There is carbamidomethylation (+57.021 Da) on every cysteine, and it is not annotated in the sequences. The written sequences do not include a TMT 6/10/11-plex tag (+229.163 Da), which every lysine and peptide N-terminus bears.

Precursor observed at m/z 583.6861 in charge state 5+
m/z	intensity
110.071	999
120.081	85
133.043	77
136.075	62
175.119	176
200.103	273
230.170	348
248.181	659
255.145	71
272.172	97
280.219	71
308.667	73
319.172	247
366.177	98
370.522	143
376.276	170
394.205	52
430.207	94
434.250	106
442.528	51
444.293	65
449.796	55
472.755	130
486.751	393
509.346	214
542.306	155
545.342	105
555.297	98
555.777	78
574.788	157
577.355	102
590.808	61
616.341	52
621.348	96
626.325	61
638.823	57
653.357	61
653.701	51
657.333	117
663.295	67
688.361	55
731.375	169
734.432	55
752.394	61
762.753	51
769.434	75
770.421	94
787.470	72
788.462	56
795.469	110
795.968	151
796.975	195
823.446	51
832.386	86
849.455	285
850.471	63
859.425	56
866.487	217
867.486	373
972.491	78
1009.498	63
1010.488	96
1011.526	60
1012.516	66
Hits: no confident match
Precursor neutral mass: 2913.394 Da

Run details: Species sampled: Homo sapiens. Sample details: material: vitreous humor. The digest was prepared with trypsin. These are HCD spectra acquired on Orbitrap Exploris 480.